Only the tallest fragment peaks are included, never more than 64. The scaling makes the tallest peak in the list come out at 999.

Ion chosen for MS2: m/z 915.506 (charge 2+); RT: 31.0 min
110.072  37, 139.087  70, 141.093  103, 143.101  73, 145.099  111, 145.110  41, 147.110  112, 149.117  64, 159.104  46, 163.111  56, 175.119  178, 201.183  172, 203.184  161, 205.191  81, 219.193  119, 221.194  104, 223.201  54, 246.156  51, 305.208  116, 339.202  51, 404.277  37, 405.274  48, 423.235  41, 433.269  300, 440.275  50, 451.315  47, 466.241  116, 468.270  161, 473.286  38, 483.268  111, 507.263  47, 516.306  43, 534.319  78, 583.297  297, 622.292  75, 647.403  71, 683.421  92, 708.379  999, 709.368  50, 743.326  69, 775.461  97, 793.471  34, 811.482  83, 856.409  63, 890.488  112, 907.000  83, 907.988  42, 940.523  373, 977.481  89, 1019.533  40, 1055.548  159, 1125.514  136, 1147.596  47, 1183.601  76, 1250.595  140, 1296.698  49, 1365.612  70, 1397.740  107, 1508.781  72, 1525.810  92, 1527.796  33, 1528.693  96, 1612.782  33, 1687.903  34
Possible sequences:
1. [iTRAQ8plex]-QTLQN[Deamidated]EQPLQVAR | almost certain
Modifications: an iTRAQ 8-plex tag on the N-terminus and deamidation on N5; Theoretical neutral mass: 1828.9950 Da; Intensity explained: 37%; Bond coverage: 10 of 12; Source protein: 26S proteasome regulatory subunit 7 (C7M84_002649, A0A3R7MC01); Measured neutral mass: 1828.997 Da; Order not fixed by the main ion series: P8-L9, Q10-V11
Peak assignments: 175.119 y1 | 246.156 y2 | 339.202 QPL internal | 405.274 a1 | 433.269 b1 | 473.286 y4 | 516.306 b2-H2O | 534.319 b2 | 583.297 y10-H2O++ | 647.403 b3 | 683.421 y6 | 775.461 b4 | 811.482 y7 | 890.488 b5 | 907.000 parent-NH3++ | 940.523 y8 | 1019.533 b6 | 1055.548 y9 | 1147.596 b7 | 1183.601 y10 | 1296.698 y11 | 1397.740 y12

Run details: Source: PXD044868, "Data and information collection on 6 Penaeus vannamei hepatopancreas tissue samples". The biological material was derived from Penaeus vannamei. Sample conditions: material: hepatopancreas; treatment: white spot syndrome virus infection; time: 12 h post infection. Proteins were subjected to digestion with trypsin. The mass spectrometer used for acquisition was Q Exactive HF.